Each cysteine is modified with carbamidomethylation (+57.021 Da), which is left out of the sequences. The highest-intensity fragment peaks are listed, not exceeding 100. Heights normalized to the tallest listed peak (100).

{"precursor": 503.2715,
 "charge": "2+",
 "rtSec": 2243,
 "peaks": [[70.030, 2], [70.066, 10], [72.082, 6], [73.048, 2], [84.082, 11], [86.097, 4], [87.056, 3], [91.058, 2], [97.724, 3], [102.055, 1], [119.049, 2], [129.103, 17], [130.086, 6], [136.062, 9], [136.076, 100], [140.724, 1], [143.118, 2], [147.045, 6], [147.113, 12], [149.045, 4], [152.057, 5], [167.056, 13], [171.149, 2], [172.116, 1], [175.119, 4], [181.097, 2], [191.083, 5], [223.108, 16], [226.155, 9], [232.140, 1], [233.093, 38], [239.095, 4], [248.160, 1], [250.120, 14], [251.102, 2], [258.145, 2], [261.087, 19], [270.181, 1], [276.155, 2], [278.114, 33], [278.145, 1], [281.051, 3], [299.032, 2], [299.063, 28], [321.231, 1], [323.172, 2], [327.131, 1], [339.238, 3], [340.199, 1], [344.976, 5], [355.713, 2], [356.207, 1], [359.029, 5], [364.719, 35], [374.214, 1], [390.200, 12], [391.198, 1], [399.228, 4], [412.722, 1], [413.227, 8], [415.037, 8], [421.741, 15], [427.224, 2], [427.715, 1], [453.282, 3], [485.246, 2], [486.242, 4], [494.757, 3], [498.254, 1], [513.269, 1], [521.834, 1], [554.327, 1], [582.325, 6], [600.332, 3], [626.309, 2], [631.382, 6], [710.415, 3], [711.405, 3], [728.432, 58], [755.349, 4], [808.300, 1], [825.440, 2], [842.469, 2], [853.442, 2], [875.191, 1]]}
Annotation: imm. P 70.066, imm. K-NH3 84.082, imm. L/I 86.097, imm. N 87.056, imm. E 102.055, y1-H2O 129.103, y1-NH3 130.086, imm. Y 136.076, y1 147.113, int(PK) 226.155, a2 250.120, y2-H2O 258.145, b2-NH3 261.087, y2 276.155, b2 278.114, int(PKI) 339.238, int(NPK) 340.199, y6-H2O++ 355.713, y6-NH3++ 356.207, y6++ 364.719, y3 390.200, y7-NH3++ 413.227, y7++ 421.741, int(NPKI) 453.282, p-NH3++ 494.757, int(PKINE) 582.325, y5 631.382, y6-H2O 710.415, y6-NH3 711.405, y6 728.432, y7 842.469
Putative IDs:
1. YNPKINEK, 99%
Mass error: -0.6 ppm | Organism: Staphylococcus aureus | Order not shown by the fragments: K4-I5

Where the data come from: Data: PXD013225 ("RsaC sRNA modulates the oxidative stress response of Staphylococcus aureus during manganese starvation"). The sample was prepared from Staphylococcus aureus. Sample details: material: cytoplasmic proteins; method: label-free nanoLC-MS/MS. Enzyme: trypsin.